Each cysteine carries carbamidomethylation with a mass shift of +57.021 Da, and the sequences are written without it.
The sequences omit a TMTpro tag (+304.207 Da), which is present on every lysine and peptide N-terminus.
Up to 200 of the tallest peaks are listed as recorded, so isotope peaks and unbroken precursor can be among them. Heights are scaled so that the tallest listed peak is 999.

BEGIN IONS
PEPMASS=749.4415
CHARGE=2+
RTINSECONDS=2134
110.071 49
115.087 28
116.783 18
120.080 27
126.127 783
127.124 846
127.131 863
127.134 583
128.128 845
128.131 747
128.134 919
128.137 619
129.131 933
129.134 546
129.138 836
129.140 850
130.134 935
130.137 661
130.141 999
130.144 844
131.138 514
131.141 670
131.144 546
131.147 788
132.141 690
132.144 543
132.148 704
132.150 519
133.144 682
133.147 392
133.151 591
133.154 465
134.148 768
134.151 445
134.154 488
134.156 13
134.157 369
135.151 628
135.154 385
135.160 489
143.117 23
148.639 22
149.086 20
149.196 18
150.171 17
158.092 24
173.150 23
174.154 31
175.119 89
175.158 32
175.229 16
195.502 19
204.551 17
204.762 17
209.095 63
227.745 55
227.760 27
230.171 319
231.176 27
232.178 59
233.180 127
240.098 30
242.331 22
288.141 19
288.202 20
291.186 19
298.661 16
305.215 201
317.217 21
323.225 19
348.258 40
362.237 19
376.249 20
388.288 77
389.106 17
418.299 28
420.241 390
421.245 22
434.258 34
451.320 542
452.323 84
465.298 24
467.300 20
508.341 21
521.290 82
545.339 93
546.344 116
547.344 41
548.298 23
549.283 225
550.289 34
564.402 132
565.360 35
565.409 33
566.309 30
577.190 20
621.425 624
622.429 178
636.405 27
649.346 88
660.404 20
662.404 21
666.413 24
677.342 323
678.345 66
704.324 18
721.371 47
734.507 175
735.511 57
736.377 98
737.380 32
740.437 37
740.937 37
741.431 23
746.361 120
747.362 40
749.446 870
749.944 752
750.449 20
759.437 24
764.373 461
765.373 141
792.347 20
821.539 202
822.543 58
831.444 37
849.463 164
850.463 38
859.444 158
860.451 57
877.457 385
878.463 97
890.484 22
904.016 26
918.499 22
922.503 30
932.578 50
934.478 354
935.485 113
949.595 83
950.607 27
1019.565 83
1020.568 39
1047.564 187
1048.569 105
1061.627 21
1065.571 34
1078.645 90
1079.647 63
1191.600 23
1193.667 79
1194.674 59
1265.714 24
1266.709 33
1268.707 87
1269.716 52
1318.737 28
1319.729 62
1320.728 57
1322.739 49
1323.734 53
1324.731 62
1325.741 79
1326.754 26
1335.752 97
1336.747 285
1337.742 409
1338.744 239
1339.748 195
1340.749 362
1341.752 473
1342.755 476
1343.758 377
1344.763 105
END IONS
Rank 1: DEQSIGLK
Est. probability: 99%
Modifications: only the fixed ones
Formula: C53[13C]14H114N12[15N]4O21
Monoisotopic mass: 1496.8696 Da
Share of listed intensity explained: 84%
Bonds covered: 7 of 7
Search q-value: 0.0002
From protein: Receptor-type tyrosine-protein phosphatase F (PTPRF, P10586)
Protein positions: 1296-1303
Species: Homo sapiens
Observed mass: 1496.868 Da
Peak assignments: reporter 126.127; reporter 127.124; reporter 127.131; reporter 127.134; reporter 128.128; reporter 128.131; reporter 128.134; reporter 128.137; reporter 129.131; reporter 129.134; reporter 129.138; reporter 129.140; reporter 130.134; reporter 130.137; reporter 130.141; reporter 130.144; reporter 131.138; reporter 131.141; reporter 131.144; reporter 131.147; reporter 132.141; reporter 132.144; reporter 132.148; reporter 132.150; reporter 133.144; reporter 133.147; reporter 133.151; reporter 133.154; reporter 134.148; reporter 134.151; reporter 134.154; reporter 134.156; reporter 134.157; reporter 135.151; reporter 135.154; reporter 135.160; cleaved tag 305.215; b1 420.241; b1 iso1 421.245; y1 451.320; y1 iso1 452.323; a2 521.290; b2 549.283; b2 iso1 550.289; y2 564.402; y2 iso1 565.409; y3 621.425; y3 iso1 622.429; a3 649.346; b3 677.342; b3 iso1 678.345; y4 734.507; y4 iso1 735.511; a4 736.377; a4 iso1 737.380; p-H2O++ 740.437; p-H2O++ iso1 740.937; b4-H2O 746.361; b4-H2O iso1 747.362; p++ 749.446; p++ iso1 749.944; p++ iso2 750.449; b4 764.373; b4 iso1 765.373; y5 821.539; y5 iso1 822.543; a5 849.463; a5 iso1 850.463; b5-H2O 859.444; b5-H2O iso1 860.451; b5 877.457; b5 iso1 878.463; y6-NH3 932.578; b6 934.478; b6 iso1 935.485; y6 949.595; a7 1019.565; a7 iso1 1020.568; b7 1047.564; b7 iso1 1048.569; y7 1078.645; y7 iso1 1079.647

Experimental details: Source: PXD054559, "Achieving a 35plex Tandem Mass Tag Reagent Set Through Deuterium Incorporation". Sample species: Homo sapiens. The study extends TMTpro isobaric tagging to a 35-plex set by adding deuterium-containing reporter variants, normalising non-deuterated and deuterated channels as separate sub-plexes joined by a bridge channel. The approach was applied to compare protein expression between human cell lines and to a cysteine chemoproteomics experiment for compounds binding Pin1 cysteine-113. Experimental condition: material: cells. Enzymatic digestion was performed using trypsin. How were the ions fragmented? By HCD.